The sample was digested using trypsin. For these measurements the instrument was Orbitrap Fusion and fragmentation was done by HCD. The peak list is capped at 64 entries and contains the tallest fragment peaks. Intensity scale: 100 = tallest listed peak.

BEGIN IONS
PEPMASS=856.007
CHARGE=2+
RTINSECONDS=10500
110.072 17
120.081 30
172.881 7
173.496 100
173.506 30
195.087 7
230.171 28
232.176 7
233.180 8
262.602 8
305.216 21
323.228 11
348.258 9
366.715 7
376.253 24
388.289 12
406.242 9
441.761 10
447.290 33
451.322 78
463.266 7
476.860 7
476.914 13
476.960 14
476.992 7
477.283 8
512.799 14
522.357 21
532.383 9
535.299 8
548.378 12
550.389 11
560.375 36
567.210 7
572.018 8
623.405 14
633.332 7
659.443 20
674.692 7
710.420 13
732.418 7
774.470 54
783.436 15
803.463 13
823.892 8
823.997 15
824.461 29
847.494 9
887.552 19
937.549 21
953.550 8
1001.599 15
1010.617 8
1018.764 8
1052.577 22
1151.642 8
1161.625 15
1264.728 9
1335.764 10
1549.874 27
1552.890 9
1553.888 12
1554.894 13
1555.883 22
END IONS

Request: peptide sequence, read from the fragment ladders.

The neutral mass is 1709.999 Da for the 2+ precursor at m/z 856.007.

Take water plus a proton (19.018) as the start and read the y series from the C-terminus:
y1 451.322: +432.304 = K(+304.21)
y2 550.389: +99.067 = V
y3 710.420: +160.031 = C(+57.02)
y4 824.461: +114.041 = N
y5 937.549: +113.088 = L/I
y6 1052.577: +115.028 = D
y7 1151.642: +99.065 = V
y8 1264.728: +113.086 = L/I
y9 1335.764: +71.036 = A
Taking the last y ion from MH+ leaves 375.24 = A with the terminal +304.21

b series, read from the N-terminus, beginning at a proton (1.007):
b1 376.253: +375.246 = A with the terminal +304.21
b2 447.290: +71.037 = A
b3 560.375: +113.085 = L/I
b4 659.443: +99.068 = V
b5 774.470: +115.027 = D
b6 887.552: +113.082 = L/I
b7 1001.599: +114.047 = N
b8 1161.625: +160.026 = C(+57.02)
Last b -> MH+ - H2O (whole peptide): 531.37 = perhaps K(+304.21) + V (order unknown)

Assigned peptide [TMTpro]-AALVDINC[Carbamidomethyl]VK[TMTpro], theoretical mass 1710.000 Da. The steps do not tell L from I, so the letters chosen there are not shown by the ladders.

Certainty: 0.99
Peak assignments: y1 (451.322) | y2 (550.389) | y3 (710.420) | y4 (824.461) | y5 (937.549) | y6 (1052.577) | y7 (1151.642) | y8 (1264.728) | y9 (1335.764) | b1 (376.253) | b2 (447.290) | b3 (560.375) | b4 (659.443) | b5 (774.470) | b6 (887.552) | b7 (1001.599) | b8 (1161.625) | a1 (348.258) | a3 (532.383) | parent-NH3^2 (847.494) | whole tag (305.216)